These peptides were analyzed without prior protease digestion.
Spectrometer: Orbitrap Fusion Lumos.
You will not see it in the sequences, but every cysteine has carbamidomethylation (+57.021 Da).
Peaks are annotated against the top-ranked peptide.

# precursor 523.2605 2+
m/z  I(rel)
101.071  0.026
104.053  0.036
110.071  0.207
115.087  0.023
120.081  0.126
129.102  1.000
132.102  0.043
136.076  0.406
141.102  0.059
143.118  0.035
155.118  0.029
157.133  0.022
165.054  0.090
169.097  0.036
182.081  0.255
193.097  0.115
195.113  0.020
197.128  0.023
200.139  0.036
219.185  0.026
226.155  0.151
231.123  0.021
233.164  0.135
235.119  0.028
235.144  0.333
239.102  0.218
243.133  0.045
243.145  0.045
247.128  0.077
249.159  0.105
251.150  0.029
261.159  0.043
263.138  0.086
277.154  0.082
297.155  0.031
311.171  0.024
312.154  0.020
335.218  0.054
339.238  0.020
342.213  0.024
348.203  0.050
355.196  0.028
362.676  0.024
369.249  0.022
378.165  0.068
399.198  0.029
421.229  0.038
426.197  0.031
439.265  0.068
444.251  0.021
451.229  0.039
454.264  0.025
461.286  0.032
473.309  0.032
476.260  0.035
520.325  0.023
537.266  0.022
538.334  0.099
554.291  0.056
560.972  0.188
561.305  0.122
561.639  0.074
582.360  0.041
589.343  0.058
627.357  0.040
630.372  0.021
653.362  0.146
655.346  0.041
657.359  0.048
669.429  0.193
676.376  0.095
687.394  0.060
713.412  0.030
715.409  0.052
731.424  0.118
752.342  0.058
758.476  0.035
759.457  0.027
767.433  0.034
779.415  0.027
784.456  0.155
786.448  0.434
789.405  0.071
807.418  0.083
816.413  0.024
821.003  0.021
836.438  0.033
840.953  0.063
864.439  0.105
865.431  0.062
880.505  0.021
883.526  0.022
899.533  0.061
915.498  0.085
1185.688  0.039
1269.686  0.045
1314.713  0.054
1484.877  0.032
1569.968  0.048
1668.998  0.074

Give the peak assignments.
182.081 y1, 239.102 y2, 348.203 b3, 461.286 b4, 589.343 b5, 676.376 b6, 807.418 b7, 864.439 b8, 789.405 b7-H2O, 836.438 a8, 476.260 internal-PHLQ, 101.071 Q immonium, 104.053 M immonium, 110.071 H immonium, 136.076 Y immonium

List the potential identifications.
* LPHLQSMGY 99%